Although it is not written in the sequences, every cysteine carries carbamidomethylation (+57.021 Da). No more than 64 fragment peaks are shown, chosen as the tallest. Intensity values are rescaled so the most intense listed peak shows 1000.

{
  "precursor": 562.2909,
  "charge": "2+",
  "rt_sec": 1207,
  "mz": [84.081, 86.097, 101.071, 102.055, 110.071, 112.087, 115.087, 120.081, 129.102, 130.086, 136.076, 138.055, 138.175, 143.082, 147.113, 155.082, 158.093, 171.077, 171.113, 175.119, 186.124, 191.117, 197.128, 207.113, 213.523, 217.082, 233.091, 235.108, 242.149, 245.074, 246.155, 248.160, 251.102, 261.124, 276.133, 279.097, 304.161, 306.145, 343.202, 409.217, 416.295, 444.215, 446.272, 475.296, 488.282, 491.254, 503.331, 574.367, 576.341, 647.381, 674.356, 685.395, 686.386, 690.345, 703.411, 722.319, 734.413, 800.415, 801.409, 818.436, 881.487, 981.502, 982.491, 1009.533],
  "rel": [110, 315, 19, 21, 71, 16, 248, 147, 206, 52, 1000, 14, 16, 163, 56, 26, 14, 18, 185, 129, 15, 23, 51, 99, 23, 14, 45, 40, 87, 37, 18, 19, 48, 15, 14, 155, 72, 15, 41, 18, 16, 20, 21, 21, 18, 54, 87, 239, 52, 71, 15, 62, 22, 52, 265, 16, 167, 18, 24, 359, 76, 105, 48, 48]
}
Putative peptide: AAYDEASRLK
Confidence in the match: 99%
PTMs: none
Chemical formula: C48H78N14O17
Calculated monoisotopic mass: 1122.5669 Da
Precursor error: +0.3 ppm
Share of listed intensity explained: 70%
Backbone bonds with an ion: 7 of 9
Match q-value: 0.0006
Observed mass: 1122.567 Da
Matched peaks: 84.08: immonium K-17; 86.10: immonium L/I; 102.06: immonium E; 112.09: immonium R-17; 115.09: a2; 129.10: y1-18; 130.09: y1-17; 136.08: immonium Y; 143.08: b2; 147.11: y1; 207.11: internal AY-28; 217.08: internal DE-28; 235.11: internal AY; 245.07: internal DE; 251.10: internal YD-28; 279.10: internal YD; 306.15: b3; 343.20: y6-18^2+; 416.30: y3; 491.25: y8^2+; 503.33: y4; 574.37: y5; 685.40: y6-18; 686.39: y6-17; 703.41: y6; 801.41: y7-17; 818.44: y7; 981.50: y8

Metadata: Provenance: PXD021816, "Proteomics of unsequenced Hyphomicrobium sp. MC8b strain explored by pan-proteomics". Sample origin: Hyphomicrobium sp. MC8b. Sample details: strain: MC8b; material: cells; medium: mineral minimal medium; time: exponential phase; genome: PRJEB40967. Digest: trypsin. The measurements were made on Q Exactive HF.